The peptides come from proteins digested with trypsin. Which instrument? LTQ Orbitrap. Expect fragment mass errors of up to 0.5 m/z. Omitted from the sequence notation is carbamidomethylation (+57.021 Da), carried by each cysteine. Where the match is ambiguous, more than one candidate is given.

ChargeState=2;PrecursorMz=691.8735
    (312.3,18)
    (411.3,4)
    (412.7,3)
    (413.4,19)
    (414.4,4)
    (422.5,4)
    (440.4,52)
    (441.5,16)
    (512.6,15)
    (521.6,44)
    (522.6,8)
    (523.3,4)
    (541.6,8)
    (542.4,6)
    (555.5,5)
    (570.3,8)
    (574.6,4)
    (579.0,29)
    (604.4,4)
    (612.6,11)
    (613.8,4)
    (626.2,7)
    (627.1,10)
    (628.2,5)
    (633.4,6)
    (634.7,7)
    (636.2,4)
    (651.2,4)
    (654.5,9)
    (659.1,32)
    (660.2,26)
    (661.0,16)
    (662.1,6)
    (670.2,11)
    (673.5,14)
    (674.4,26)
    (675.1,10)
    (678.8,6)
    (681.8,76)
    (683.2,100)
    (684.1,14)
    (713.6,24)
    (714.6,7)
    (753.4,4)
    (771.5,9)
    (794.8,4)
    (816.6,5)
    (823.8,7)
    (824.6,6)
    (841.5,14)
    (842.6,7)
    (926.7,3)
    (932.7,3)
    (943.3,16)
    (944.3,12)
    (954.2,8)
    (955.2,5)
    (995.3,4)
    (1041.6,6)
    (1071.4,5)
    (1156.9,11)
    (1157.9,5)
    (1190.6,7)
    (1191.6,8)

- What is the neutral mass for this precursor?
  In daltons, 1381.732, from (m/z − 1.00728) × 2.

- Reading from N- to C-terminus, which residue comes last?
  The residue is arginine (R).

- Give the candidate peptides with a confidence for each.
  IIDSLQTGDKHR
Est. probability: 0.99

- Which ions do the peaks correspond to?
  - 683.2: precursor-H2O++
- 440.4: y3
- 521.6: y9++
- 579.0: y10++
- 713.6: y6
- 312.3: y2
- 441.5: y3 iso1
- 512.6: y9-H2O++
- 841.5: y7
- 612.6: y5
- 771.5: b7
- 1191.6: b11-NH3
- 842.6: y7 iso1
- 714.6: y6 iso1
- 1190.6: b11-H2O
- 1041.6: y9
- 555.5: y4
- 411.3: b4-H2O
- 613.8: y5 iso1
- 753.4: b7-H2O
- 926.7: b9-NH3

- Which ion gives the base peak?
  At m/z 683.2 the ion is precursor-H2O++, which denotes the whole peptide after loss of water.

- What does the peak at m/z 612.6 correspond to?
  That's y5 at m/z 612.6, in other words the last 5 residues (GDKHR), charge 1+.